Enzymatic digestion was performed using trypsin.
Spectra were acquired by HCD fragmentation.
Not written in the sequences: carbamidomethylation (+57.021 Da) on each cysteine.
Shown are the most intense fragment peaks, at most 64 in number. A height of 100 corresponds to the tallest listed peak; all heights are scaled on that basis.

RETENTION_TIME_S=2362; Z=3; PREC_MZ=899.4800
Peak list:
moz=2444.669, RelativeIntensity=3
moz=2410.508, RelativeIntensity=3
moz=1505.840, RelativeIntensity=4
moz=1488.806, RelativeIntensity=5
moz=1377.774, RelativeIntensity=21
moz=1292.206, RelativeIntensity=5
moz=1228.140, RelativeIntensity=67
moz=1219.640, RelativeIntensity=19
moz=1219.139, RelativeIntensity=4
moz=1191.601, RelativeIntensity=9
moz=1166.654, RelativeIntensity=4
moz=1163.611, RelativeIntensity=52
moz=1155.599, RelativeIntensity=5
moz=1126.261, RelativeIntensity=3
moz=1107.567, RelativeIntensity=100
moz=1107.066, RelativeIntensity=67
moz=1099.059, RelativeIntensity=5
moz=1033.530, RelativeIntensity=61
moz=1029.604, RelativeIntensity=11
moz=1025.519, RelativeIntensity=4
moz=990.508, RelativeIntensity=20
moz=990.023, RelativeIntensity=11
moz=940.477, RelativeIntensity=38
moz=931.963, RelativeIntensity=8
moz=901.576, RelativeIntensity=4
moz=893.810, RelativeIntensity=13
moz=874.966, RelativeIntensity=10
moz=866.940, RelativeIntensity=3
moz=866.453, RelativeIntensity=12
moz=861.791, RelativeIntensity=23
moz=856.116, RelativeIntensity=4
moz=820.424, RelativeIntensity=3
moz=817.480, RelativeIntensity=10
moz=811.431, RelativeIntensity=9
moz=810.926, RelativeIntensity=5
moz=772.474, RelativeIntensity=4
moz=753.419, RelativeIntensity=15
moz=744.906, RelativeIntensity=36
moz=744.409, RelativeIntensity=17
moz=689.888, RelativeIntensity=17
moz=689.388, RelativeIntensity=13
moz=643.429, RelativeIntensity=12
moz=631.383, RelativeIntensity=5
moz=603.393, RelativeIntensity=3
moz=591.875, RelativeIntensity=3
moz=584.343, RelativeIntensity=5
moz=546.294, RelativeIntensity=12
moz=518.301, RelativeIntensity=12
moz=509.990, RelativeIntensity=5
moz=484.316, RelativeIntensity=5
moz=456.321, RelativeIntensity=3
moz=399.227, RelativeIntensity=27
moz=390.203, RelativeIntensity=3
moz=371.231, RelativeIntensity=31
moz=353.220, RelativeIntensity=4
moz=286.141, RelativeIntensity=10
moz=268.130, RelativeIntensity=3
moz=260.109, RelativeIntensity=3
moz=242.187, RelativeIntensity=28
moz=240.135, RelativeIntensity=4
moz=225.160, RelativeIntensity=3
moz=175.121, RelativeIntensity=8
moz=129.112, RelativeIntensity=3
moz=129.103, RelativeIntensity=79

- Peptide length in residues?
  It has 22 residues.

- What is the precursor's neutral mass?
  It is 2695.418 Da, since (m/z − 1.00728) × 3 gives that value.

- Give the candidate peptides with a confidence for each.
  IKELFSVMQDQPNHEKELNKIR
ID confidence: 0.99

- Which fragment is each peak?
  175.121 -> y1 | 225.160 -> b2-NH3 | 242.187 -> b2 | 260.109 -> MQ internal | 353.220 -> b3-H2O | 371.231 -> b3 | 390.203 -> ELF internal | 456.321 -> a4 | 484.316 -> b4 | 518.301 -> KELF internal | 603.393 -> a5 | 631.383 -> b5 | 643.429 -> y5 | 689.388 -> y11++ | 689.888 -> y11++ iso1 | 744.409 -> y12-H2O++ | 744.906 -> y12-NH3++ | 753.419 -> y12++ | 772.474 -> y6 | 810.926 -> y13++ | 817.480 -> b7 | 861.791 -> y21+++ | 866.453 -> y14-NH3++ | 874.966 -> y14++ | 893.810 -> prec-NH3+++ | 931.963 -> y15-NH3++ | 940.477 -> y15++ | 990.023 -> y16++ | 1029.604 -> y8 | 1033.530 -> y17++ | 1107.066 -> y18++ | 1107.567 -> y18++ iso1 | 1163.611 -> y19++ | 1166.654 -> y9 | 1191.601 -> b10 | 1219.139 -> y20-H2O++ | 1219.640 -> y20-NH3++ | 1228.140 -> y20++ | 1377.774 -> y11 | 1488.806 -> y12-NH3 | 1505.840 -> y12